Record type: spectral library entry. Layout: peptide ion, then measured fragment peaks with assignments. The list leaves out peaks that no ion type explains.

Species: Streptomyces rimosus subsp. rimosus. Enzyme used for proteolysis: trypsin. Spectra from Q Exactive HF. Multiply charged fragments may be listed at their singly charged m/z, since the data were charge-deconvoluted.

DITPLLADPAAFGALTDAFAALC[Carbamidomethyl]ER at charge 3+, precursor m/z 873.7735
1153.531 [10000] = y10,
866.418 [8071] = y7,
719.350 [7876] = y6,
1052.486 [7090] = y9,
648.314 [6562] = y5,
937.458 [6104] = y8,
201.124 [5215] = a2,
510.295 [4512] = internal PLLAD,
577.277 [4214] = y4,
229.119 [4153] = b2,
1394.675 [3560] = y13,
1266.618 [3242] = y11,
330.166 [3132] = b3,
464.194 [3091] = y3,
211.144 [2090] = internal PL,
1541.747 [1709] = y14,
183.150 [1672] = internal PL-CO,
1780.874 [1613] = y17,
324.228 [1567] = internal PLL,
724.419 [1307] = b7,
1337.660 [1157] = y12,
1078.579 [1156] = b11,
1353.713 [1037] = b14,
540.304 [940] = b5,
839.452 [895] = b8,
653.389 [888] = b6,
240.134 [813] = internal PAA,
304.162 [783] = y2,
515.262 [760] = internal PAAFGA,
288.119 [742] = internal TDA,
276.134 [689] = internal AFG,
312.191 [688] = internal ITP,
355.160 [679] = internal ADPA,
215.139 [676] = internal IT,
447.164 [656] = y3-NH3,
395.267 [648] = internal PLLA,
1282.670 [617] = b13,
312.156 [617] = b3-H2O,
1135.531 [558] = y10-H2O,
939.454 [557] = y18-H2O^2+,
217.082 [547] = internal TD,
197.129 [545] = internal IT-H2O
Conf.: 99%